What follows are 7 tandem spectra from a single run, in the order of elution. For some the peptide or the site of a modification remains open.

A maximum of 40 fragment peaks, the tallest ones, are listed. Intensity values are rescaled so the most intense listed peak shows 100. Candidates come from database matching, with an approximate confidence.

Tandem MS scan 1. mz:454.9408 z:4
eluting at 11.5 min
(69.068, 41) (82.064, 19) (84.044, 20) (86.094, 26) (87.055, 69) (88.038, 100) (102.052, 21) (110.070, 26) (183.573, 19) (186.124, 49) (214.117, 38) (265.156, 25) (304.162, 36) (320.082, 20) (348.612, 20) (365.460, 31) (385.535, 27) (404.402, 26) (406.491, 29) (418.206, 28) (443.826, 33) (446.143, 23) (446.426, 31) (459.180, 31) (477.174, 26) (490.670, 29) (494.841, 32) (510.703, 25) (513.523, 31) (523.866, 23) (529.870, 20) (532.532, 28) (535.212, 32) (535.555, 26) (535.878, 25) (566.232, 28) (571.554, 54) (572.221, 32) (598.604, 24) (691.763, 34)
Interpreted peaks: nothing assigned
ID: none found

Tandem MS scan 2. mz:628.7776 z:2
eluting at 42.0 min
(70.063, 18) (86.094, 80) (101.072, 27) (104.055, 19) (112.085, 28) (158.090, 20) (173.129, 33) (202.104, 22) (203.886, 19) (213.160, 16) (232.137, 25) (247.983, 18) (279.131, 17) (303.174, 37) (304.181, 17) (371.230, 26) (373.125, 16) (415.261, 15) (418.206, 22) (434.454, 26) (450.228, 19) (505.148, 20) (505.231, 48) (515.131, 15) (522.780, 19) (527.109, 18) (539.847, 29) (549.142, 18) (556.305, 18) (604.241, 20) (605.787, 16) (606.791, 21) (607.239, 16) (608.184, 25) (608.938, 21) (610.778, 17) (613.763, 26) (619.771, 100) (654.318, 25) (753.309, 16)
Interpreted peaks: 232.137 (y2+ +GR); 303.174 (y3+ +A); 418.206 (y4+ +D); 505.231 (y5+ +S); 371.230 (b4+); 158.090 (y1-NH3+); 173.129 (a2+); 619.771 (precursor-H2O++); 86.094 (imm. L/I); 112.085 (imm. R-NH3)
ID: SILGVEDSDAGR with a calcium ion in place of two protons (+37.947 Da) (unlocalised)
Est. probability: 0.40
Could also be: none

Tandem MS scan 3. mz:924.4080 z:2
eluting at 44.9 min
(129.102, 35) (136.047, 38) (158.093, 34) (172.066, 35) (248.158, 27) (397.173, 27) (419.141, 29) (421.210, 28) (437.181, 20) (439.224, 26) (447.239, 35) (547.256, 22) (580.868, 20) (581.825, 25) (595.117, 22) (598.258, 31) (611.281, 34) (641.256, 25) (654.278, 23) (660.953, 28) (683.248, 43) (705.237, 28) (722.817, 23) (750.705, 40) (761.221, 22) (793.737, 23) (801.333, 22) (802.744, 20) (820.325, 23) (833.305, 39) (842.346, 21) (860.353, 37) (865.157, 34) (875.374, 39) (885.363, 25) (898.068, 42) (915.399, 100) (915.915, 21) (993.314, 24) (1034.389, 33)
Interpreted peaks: nothing assigned
ID: no reliable match

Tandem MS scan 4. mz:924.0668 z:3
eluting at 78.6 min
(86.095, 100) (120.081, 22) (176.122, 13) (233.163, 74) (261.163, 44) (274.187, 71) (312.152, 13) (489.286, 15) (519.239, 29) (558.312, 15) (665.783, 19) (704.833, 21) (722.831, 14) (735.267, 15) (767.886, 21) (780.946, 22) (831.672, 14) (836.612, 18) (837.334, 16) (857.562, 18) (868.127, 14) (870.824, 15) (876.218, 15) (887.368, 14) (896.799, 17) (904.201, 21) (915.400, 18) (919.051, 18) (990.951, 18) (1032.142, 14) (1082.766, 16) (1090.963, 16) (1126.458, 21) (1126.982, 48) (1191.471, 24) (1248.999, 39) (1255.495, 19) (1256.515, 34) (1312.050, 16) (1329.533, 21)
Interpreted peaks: nothing assigned
ID: unassigned

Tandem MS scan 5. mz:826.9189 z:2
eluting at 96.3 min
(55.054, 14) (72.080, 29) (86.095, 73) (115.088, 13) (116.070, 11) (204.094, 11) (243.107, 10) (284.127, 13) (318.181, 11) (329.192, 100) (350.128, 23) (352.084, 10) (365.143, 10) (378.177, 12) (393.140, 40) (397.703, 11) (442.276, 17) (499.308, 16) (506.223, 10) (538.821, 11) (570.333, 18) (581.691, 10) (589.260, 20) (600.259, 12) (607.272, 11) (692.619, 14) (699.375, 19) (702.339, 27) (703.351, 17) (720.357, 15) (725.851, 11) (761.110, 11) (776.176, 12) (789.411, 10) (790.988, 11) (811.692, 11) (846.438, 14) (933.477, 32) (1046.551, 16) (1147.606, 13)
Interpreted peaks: 329.192 (y3+ +PGR); 442.276 (y4+ +L); 570.333 (y6+ +AG); 699.375 (y7+ +E); 846.438 (y8+ +F); 933.477 (y9+ +S); 1046.551 (y10+ +L); 1147.606 (y11+ +T); 393.140 (b3+ +[+43.0058]-GYE); 506.223 (b4+ +L); 607.272 (b5+ +T); 720.357 (b6+ +L); 589.260 (b5-H2O+); 702.339 (b6-H2O+); 365.143 (a3+); 86.095 (imm. L/I)
ID: [+43.0058]-GYELTLSFEAGLPGR
Est. probability: 0.85
Could also be: none
Modifications: carbamylation on the N-terminus
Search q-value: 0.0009

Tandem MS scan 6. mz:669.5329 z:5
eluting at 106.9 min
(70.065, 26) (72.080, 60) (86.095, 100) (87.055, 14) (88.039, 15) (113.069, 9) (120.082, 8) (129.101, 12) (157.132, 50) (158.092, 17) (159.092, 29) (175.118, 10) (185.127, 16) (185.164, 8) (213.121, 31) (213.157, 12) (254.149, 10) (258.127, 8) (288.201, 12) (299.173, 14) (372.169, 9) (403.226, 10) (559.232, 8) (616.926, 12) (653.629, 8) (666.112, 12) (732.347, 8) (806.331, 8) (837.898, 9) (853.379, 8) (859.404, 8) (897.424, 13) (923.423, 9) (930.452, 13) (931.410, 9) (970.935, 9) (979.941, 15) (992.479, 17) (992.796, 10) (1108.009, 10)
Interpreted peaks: 175.118 (y1+ +R); 288.201 (y2+ +L); 403.226 (y3+ +D); 732.347 (y6+ +VDD); 931.410 (y17++); 979.941 (y18++ +P); 859.404 (y24+++); 185.127 (b2+ +AL); 299.173 (b3+ +N); 158.092 (y1-NH3+); 970.935 (y18-H2O++); 157.132 (a2+); 666.112 (precursor-NH3^5); 185.164 (int(VL-CO)); 213.157 (int(VL)); 70.065 (imm. P); 72.080 (imm. V); 86.095 (imm. L/I); 87.055 (imm. N); 88.039 (imm. D); 120.082 (imm. F); 159.092 (imm. W)
ID: ALNAWVLPHQAAIPSVSSAFEDGVIVDDDLR with a calcium ion in place of two protons (+37.947 Da); the site is not settled
Est. probability: 0.40
Could also be: none

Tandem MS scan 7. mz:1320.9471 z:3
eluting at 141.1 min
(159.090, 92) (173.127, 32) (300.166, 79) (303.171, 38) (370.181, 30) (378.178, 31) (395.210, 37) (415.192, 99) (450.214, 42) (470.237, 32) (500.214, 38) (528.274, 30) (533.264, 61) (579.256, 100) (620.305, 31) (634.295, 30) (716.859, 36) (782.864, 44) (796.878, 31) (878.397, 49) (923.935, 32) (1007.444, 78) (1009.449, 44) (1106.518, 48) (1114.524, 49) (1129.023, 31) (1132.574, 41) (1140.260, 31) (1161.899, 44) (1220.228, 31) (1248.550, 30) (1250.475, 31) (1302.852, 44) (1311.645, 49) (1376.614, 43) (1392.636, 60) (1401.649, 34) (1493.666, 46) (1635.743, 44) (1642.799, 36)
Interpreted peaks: 450.214 (y3+ +M[+15.9949]QR); 579.256 (y4+ +E); 878.397 (y7+ +DAL); 1007.444 (y8+ +E); 1106.518 (y9+ +V); 1392.636 (y12+ +GQT); 1493.666 (y13+ +T); 782.864 (y14++ +A); 1635.743 (y15+ +A); 415.192 (b3+ +DIW); 528.274 (b4+ +L); 1114.524 (b10+); 716.859 (b12++ +FK[+43.0058]); 1642.799 (b14-H2O+); 159.090 (imm. W)
ID: DIWLNSANEAFK[+43.0058]EVMGTSAFAAATGQTVEDALEM[+15.9949]QR
Est. probability: 0.40
Could also be: none

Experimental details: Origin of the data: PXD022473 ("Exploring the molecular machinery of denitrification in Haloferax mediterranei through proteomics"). Sample from Haloferax mediterranei ATCC 33500. Recorded for this sample: strain: R-4 (ATCC 33500); material: membrane fraction (detergent micelles); genotype: wild type; treatment: anaerobic with 50 mM nitrate (denitrifying); time: 6 days anaerobic incubation; medium: 20% salt water with 0.5% yeast extract; extract: Triton X-100 solubilised membrane proteins; method: reversed-phase peptide LC, positive ESI QTOF, Auto MS/MS. Protease: trypsin. Fragmentation by CID.